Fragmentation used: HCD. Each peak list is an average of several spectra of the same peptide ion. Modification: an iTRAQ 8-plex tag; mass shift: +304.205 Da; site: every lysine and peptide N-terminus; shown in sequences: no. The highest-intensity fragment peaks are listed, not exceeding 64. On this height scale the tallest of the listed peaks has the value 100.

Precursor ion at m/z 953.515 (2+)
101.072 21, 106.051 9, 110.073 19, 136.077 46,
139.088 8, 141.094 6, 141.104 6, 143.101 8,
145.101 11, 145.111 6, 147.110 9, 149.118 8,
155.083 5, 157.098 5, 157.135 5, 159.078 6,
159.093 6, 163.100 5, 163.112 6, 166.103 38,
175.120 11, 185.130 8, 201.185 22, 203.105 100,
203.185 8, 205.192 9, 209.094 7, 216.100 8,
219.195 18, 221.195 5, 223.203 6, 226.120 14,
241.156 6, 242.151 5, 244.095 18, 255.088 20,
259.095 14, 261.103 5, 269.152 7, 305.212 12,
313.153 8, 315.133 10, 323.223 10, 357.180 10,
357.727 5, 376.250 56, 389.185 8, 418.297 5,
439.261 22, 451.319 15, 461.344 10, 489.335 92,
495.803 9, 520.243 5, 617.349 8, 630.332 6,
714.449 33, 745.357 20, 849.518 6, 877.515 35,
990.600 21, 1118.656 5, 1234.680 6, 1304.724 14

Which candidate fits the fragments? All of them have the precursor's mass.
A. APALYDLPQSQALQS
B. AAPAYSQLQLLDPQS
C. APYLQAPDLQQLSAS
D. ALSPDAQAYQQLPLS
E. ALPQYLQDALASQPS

ALPQYLQDALASQPS, choice E.

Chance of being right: 99%
Matched peaks: 101.072: immonium Q | 106.051: y1 | 136.077: immonium Y | 157.135: internal-AL-CO | 159.078: internal-AS | 185.130: internal-AL | 203.105: y2 | 216.100: internal-SQ | 226.120: internal-PQ | 242.151: internal-LQ | 244.095: internal-QD | 305.212: intact tag | 313.153: y3-H2O | 315.133: internal-QDA | 357.180: internal-LQD | 376.250: b1 | 389.185: internal-PQY | 461.344: a2 | 489.335: b2 | 520.243: internal-YLQD | 630.332: internal-PQYLQ | 714.449: b4 | 745.357: internal-PQYLQD | 849.518: a5 | 877.515: b5 | 990.600: b6 | 1118.656: b7 | 1304.724: b9